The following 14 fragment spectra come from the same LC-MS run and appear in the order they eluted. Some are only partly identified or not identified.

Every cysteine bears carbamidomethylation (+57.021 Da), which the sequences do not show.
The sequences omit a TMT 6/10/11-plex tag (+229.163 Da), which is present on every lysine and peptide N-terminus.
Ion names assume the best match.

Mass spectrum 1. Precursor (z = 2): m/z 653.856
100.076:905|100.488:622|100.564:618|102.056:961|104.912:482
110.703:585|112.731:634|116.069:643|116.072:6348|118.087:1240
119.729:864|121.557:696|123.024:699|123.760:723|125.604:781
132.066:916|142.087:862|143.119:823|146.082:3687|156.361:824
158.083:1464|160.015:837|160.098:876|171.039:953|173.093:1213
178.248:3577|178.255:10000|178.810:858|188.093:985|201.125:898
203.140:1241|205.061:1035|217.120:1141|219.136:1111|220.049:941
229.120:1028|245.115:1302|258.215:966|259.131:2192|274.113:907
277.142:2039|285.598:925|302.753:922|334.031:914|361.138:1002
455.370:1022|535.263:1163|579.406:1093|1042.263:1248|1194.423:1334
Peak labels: none
Proposed sequence: no confident match

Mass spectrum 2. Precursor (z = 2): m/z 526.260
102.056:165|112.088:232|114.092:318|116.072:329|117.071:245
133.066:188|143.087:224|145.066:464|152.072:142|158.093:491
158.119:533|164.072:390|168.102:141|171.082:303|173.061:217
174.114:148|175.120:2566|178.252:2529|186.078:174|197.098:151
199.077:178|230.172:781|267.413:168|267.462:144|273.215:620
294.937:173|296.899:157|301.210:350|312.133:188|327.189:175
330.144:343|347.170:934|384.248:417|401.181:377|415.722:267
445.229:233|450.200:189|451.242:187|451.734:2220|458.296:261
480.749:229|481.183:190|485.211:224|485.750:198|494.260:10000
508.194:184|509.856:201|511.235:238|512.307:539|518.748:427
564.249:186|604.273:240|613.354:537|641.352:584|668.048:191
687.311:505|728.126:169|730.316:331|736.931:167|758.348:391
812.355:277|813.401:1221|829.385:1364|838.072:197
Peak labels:
102.056 imm. E
112.088 imm. R-NH3
158.093 y1-NH3
175.120 y1
230.172 cleaved tag
273.215 a1
301.210 b1
330.144 y3-NH3
347.170 y3
494.260 prec-CH4SO²⁺
604.273 y5
687.311 y6-CH4SO
Proposed sequence: AM[Oxidation]QEGDR [40%]

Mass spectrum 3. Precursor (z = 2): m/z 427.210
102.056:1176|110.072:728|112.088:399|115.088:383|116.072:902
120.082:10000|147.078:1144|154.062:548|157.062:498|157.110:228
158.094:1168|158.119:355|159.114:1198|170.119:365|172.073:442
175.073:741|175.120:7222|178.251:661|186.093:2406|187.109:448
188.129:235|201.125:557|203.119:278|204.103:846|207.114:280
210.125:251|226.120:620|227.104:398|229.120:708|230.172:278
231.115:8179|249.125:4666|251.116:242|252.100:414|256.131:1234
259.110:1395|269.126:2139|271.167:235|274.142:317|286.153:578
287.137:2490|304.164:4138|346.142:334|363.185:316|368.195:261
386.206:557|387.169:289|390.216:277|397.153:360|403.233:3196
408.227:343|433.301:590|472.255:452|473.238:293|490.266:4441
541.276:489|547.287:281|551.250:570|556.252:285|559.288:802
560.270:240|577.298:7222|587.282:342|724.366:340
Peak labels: none
Proposed sequence: no peptide assigned

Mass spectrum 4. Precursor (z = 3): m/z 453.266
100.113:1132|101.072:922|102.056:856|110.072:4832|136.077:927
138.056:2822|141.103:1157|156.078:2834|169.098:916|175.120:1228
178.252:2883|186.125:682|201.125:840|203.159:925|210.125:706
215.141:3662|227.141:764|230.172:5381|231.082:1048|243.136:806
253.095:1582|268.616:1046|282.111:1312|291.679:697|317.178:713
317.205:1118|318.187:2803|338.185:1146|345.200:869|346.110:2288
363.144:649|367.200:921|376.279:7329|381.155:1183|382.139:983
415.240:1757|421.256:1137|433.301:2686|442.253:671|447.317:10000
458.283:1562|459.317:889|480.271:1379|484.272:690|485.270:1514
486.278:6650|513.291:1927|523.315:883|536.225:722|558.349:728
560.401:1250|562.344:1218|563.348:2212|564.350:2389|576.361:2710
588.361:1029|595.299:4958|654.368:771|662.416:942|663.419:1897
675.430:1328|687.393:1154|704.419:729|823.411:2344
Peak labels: none
Proposed sequence: no peptide assigned

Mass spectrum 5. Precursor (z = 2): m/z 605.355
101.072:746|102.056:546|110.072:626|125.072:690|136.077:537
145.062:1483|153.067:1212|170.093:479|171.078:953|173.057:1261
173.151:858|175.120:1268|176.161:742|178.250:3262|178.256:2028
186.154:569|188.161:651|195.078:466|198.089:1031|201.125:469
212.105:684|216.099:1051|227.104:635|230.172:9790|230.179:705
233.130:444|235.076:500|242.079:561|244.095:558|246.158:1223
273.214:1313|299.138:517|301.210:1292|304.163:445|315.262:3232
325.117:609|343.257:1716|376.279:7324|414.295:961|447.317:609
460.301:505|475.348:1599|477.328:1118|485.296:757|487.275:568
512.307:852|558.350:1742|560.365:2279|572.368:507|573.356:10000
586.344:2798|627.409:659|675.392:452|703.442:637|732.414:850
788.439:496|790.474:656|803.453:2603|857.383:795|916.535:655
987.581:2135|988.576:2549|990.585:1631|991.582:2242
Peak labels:
230.172 cleaved tag
315.262 a1
343.257 b1
376.279 y1
414.295 b2
460.301 y2-NH3
477.328 y2
558.350 a4
560.365 y3-CH4SO
573.356 prec-CH4SO²⁺
586.344 b4
675.392 y4-CH4SO
732.414 y5-CH4SO
803.453 y6-CH4SO
Proposed sequence: IAGDM[Oxidation]TK [75%]

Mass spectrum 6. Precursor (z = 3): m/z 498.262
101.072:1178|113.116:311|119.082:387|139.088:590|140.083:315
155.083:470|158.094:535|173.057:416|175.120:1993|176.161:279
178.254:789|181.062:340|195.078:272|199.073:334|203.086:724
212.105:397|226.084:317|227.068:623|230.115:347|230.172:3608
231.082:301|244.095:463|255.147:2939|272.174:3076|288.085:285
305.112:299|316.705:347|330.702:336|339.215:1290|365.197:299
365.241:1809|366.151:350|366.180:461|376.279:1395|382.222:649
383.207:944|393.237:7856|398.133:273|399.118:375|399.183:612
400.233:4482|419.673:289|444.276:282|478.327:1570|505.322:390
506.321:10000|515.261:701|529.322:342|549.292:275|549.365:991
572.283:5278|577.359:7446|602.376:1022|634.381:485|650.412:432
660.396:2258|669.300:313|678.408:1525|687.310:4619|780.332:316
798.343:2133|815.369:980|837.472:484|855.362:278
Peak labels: none
Proposed sequence: none found

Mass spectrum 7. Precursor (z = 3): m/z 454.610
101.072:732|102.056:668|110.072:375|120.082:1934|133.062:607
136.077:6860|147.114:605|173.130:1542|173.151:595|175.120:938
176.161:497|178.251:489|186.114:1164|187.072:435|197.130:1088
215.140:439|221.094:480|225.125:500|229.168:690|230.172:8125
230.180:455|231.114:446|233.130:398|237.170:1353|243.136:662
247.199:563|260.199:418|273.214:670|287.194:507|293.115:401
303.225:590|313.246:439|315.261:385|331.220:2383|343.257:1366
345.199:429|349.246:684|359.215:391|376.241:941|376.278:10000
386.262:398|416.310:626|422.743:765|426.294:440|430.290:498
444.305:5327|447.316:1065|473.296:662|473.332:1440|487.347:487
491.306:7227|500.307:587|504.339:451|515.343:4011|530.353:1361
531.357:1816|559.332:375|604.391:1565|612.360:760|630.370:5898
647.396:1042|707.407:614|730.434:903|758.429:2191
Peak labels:
101.072 imm. Q
187.072 int AD
230.172 cleaved tag
303.225 a1
331.220 b1
376.278 y1
416.310 a2
426.294 b2-H2O
444.305 b2
473.296 y2-H2O
487.347 a3
491.306 y2
515.343 b3
604.391 y3
612.360 b4-H2O
630.370 b4
730.434 a5
758.429 b5
Proposed sequence: TLADQLDK [98%]

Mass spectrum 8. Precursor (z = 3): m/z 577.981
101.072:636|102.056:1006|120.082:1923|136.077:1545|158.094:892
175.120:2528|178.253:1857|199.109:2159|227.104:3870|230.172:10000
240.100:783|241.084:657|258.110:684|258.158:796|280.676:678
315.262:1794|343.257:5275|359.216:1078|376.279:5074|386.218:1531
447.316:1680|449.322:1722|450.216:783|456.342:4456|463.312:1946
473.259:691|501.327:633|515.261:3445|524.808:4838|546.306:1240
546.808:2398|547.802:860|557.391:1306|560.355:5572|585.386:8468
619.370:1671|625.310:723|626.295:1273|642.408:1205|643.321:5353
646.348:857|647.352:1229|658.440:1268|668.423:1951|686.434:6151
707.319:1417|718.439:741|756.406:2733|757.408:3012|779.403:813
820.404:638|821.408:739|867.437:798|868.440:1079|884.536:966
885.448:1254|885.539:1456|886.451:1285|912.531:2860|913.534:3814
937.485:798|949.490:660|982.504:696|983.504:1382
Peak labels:
101.072 imm. Q
102.056 imm. E
158.094 y1-NH3
175.120 y1
230.172 cleaved tag
258.158 y2-CH4SO
315.262 a1
343.257 b1
386.218 y3-CH4SO
450.216 y3
456.342 b2
515.261 y4-CH4SO
557.391 a3
585.386 b3
643.321 y5-CH4SO
658.440 a4
668.423 b4-H2O
686.434 b4
707.319 y5
756.406 y6-CH4SO
820.404 y6
884.536 a6
885.448 y7-CH4SO
886.451 y7-CH4SO iso1
912.531 b6
982.504 y8-CH4SO
Proposed sequence: LLETPEIQEQM[Oxidation]R [98%]

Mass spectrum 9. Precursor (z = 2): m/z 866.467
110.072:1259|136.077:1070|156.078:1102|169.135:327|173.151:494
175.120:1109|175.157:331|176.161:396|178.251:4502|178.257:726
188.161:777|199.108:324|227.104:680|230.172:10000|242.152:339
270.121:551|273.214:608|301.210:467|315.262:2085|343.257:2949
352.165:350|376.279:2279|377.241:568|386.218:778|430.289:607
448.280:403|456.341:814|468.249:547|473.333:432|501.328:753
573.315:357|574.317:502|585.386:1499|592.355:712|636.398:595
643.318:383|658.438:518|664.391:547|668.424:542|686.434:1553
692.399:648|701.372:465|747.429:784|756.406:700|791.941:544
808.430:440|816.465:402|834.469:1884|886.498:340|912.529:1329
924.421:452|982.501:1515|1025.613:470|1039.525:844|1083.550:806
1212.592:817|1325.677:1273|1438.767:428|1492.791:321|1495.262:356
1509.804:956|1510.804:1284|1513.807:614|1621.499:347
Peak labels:
175.120 y1
230.172 cleaved tag
315.262 a1
343.257 b1
386.218 y3-CH4SO
456.341 b2
585.386 b3
643.318 y5-CH4SO
658.438 a4
668.424 b4-H2O
686.434 b4
756.406 y6-CH4SO
834.469 prec-CH4SO²⁺
912.529 b6
982.501 y8-CH4SO
1025.613 b7
1083.550 y9-CH4SO
1212.592 y10-CH4SO
1325.677 y11-CH4SO
Proposed sequence: LLETPEIQEQM[Oxidation]R [80%]

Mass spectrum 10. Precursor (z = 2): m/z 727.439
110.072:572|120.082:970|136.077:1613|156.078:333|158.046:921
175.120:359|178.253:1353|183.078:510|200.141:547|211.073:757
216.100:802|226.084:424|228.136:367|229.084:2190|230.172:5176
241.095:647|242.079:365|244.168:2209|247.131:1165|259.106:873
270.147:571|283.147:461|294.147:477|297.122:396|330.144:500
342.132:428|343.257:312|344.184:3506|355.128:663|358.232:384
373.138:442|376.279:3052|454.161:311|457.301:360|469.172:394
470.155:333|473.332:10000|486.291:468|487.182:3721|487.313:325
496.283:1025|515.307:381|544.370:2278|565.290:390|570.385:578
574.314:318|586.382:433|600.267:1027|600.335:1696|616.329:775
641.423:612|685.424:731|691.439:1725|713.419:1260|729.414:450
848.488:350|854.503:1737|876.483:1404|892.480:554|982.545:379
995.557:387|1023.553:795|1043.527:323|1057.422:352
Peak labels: none
Proposed sequence: no reliable match

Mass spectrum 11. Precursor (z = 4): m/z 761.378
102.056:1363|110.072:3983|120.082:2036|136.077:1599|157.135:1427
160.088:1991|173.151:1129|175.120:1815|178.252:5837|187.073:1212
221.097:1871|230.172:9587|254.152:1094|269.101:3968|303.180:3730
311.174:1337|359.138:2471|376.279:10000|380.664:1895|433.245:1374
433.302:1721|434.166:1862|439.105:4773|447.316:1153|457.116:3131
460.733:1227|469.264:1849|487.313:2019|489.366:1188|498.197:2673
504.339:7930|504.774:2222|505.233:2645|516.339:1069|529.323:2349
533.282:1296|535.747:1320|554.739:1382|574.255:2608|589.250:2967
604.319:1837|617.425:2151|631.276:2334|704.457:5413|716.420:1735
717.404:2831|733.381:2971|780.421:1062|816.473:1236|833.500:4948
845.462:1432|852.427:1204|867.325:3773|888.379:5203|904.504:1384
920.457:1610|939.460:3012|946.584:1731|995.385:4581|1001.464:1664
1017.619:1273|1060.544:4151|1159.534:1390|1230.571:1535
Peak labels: none
Proposed sequence: no confident match

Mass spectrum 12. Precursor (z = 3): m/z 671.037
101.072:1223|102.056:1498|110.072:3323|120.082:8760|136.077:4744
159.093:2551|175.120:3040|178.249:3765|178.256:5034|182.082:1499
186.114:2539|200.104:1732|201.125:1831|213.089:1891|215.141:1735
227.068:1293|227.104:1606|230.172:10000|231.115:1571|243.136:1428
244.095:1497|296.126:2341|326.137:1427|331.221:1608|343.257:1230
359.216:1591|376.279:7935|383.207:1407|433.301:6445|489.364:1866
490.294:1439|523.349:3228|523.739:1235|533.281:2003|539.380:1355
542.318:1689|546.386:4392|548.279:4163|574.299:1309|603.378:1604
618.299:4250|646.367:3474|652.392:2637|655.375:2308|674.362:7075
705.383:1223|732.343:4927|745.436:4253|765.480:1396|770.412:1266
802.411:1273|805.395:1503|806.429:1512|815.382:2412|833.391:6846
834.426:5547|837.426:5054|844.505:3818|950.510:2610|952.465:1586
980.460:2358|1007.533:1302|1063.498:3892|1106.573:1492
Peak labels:
102.056 imm. E
120.082 imm. F
136.077 imm. Y
230.172 cleaved tag
376.279 y1
523.349 y2
542.318 b4
652.392 y3
705.383 b5
765.480 y4
806.429 a6
834.426 b6
Proposed sequence: GPASYEPDTVLEFK [95%]

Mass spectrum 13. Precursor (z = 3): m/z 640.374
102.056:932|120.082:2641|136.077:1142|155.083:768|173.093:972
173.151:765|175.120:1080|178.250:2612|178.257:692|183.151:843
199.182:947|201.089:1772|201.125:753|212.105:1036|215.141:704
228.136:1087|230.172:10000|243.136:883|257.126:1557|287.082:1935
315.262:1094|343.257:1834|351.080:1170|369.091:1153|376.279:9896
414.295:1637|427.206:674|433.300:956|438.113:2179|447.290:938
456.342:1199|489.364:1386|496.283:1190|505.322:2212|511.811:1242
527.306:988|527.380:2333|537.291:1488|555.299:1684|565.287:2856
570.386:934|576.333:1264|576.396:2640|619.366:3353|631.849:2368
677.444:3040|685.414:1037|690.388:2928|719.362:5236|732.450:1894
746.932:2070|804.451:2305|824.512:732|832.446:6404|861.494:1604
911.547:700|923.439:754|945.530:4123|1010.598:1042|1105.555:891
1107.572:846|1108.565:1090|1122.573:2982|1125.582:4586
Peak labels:
102.056 imm. E
136.077 imm. Y
230.172 cleaved tag
376.279 y1
505.322 y2
537.291 a3
565.287 b3
619.366 y3
719.362 b5
732.450 y4
804.451 a6
832.446 b6
861.494 y5
945.530 b7
Proposed sequence: DGYPGLLIEINEK [99%]

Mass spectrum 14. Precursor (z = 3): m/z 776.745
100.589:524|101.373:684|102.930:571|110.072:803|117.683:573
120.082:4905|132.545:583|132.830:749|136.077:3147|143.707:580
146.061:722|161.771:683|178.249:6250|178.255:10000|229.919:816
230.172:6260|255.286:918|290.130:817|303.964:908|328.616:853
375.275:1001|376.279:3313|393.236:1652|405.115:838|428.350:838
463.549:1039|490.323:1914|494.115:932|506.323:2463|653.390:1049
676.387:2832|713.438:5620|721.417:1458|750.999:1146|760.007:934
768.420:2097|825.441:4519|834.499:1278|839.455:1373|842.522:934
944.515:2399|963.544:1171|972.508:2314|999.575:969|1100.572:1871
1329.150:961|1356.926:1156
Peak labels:
120.082 imm. F
136.077 imm. Y
230.172 cleaved tag
376.279 y1
393.236 b1
490.323 y2
506.323 b2
653.390 b3
676.387 y4
768.420 b4
825.441 b5
839.455 y5
944.515 a6
972.508 b6
1100.572 b7
Proposed sequence: YLFDGFQIEFYGENK [99%]

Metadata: Material from Desulfitobacterium hafniense DCB-2 was analysed. Sample conditions: strain: DCB-2; material: cells; extract: OFF-Gel peptide fraction; fraction: 01. Protease: trypsin. Setup: Orbitrap Fusion Lumos, HCD.